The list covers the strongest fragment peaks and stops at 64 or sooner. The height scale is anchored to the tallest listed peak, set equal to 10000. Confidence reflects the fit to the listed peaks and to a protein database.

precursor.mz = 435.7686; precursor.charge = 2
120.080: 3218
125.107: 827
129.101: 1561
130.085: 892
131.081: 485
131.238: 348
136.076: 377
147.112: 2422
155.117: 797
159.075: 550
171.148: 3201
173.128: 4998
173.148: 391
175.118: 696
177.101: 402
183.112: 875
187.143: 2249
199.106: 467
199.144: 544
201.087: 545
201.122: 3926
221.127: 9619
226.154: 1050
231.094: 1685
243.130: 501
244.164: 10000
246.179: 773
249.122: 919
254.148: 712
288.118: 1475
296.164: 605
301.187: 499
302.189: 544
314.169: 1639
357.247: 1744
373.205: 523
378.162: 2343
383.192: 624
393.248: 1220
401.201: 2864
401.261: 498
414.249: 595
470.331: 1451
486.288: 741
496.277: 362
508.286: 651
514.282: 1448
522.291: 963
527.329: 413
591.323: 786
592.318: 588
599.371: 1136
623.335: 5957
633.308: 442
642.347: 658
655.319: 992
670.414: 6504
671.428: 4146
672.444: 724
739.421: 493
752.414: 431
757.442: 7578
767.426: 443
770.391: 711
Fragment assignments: {"147.112": "y1", "244.164": "y2", "357.247": "y3", "470.331": "y4", "599.371": "y5", "670.414": "y6", "757.442": "y7", "201.122": "b2", "401.201": "b4", "514.282": "b5", "129.101": "y1-H2O", "130.085": "y1-NH3", "226.154": "y2-H2O", "183.112": "b2-H2O", "254.148": "b3-H2O", "383.192": "b4-H2O", "496.277": "b5-H2O", "173.128": "a2", "373.205": "a4", "486.288": "a5", "131.081": "int SA-CO", "159.075": "int SA", "201.087": "int AE", "288.118": "int SAE", "314.169": "int AEI"}
What it could be:
#1 LSAEILPK, secure
Share of listed intensity explained: 52%; Bond coverage: 7 of 7; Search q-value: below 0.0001; From protein: CAP-G condensin subunit (capg-2, Q20818); Location: 74-81

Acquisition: Sample from Caenorhabditis elegans. Experimental condition: material: embryos; treatment: heat stress (26 °C); extract: GFP-Trap immunoprecipitation. Protease used: trypsin. Instrument: Orbitrap Exploris 480; fragmentation: HCD.